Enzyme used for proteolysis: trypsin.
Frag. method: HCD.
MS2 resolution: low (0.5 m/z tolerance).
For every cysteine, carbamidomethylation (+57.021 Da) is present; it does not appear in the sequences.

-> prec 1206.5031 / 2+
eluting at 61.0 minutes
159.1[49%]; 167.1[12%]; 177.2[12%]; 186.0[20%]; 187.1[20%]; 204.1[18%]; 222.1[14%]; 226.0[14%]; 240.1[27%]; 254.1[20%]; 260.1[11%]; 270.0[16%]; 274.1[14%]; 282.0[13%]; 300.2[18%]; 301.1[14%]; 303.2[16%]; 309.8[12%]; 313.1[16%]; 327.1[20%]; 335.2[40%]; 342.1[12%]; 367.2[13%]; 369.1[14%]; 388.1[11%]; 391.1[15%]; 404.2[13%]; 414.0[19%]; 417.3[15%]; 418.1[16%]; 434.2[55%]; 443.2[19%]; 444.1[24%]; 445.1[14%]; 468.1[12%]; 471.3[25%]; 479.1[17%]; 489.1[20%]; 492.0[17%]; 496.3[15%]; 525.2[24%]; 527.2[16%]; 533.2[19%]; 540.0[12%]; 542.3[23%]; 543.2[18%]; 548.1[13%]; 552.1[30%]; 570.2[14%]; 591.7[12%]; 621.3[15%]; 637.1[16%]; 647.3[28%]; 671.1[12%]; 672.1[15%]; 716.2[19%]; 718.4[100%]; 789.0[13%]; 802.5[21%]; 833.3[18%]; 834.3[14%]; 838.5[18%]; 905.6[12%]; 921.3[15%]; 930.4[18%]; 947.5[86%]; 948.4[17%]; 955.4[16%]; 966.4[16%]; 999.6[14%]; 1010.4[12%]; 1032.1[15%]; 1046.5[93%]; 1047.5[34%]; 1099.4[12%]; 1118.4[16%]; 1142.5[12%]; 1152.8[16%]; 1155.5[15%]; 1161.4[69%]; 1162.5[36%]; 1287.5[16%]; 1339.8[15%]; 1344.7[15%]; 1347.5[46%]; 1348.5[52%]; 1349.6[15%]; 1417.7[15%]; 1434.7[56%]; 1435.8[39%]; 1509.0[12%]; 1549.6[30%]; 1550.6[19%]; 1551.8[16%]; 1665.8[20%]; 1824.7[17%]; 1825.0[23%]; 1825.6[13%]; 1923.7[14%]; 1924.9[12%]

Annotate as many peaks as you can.
335.2 = y2, 434.2 = y3, 533.2 = y4, 647.3 = y5, 718.4 = y6, 833.3 = y7, 947.5 = y8, 1046.5 = y9, 1161.4 = y10, 1347.5 = y11, 1434.7 = y12, 1549.6 = y13, 1824.7 = y15, 1923.7 = y16, 388.1 = b4, 489.1 = b5, 930.4 = y8-NH3, 1417.7 = y12-NH3, 313.1 = b3-H2O, 471.3 = b5-H2O, 570.2 = b6-H2O, 1348.5 = b12-H2O, 303.2 = a3, 159.1 = W immonium, 948.4 = y8 13C, 1047.5 = y9 13C, 1162.5 = y10 13C, 1349.6 = b12-H2O 13C, 1435.8 = y12 13C, 1550.6 = y13 13C

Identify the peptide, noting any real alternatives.
GSWGTVCDDSWDVNDANVVCR (0.99)